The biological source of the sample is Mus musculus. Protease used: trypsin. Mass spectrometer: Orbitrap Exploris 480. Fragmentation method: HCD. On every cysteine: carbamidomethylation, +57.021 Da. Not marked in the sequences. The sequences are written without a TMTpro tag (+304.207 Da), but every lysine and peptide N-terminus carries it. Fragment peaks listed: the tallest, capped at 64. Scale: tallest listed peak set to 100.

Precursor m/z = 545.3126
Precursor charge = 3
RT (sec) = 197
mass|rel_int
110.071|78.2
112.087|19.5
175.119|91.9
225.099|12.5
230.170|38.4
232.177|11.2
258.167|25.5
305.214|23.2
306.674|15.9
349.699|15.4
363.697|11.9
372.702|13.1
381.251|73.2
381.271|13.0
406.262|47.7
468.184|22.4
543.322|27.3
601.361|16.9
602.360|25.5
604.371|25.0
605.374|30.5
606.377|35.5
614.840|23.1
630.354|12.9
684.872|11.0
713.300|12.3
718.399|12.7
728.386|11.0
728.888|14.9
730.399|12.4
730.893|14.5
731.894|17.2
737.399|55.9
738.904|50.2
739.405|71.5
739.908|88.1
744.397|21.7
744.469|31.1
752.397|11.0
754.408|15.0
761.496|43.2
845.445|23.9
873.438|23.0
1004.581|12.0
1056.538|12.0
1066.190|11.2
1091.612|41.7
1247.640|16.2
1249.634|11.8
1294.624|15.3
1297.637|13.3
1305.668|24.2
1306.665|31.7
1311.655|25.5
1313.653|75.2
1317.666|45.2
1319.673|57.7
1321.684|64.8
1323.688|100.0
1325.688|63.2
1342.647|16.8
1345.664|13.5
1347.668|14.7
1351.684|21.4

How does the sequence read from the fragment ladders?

Precursor m/z 545.3126, charge 3+, neutral mass 1632.916 Da.

y series, C-terminal end first, starting from the mass of water plus a proton (19.018):
y1 175.119: +156.101 = R
y ion 761.496: +586.377 = a gap that this step does not resolve
y ion 1004.581: +243.085 = a gap, perhaps D + Q, or E + N, or G + W
y ion 1091.612: +87.031 = S
The last y ion falls 542.31 short of MH+, which corresponds to a gap, perhaps H + T, after taking off the terminal +304.21

b ions in order from the N-terminus, measured from a proton (1.007):
b1 406.262: +405.255 = T with the terminal +304.21
b2 543.322: +137.060 = H
b3 630.354: +87.032 = S
b4 744.397: +114.043 = N
b5 873.438: +129.041 = E

Result: THSNE[gap 586.377]R, incomplete where a mass is shown.

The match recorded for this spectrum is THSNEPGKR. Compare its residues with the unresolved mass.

586.377 = PGK(+304.21) (calculated 586.376)
The whole peptide comes to 1632.919 Da, against 1632.916 measured.

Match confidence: high
Peak labels:
175.119 y1
110.071 imm H
381.251 y4²⁺
406.262 b1
761.496 y4
1091.612 y7
744.469 y4-NH3
543.322 b2
602.360 a3
845.445 a5
305.214 tag ion
614.840 y8²⁺
873.438 b5
468.184 int HSNE
744.397 b4
112.087 imm R-NH3
306.674 b3-H2O²⁺
372.702 b4²⁺
630.354 b3
1004.581 y6
363.697 b4-H2O²⁺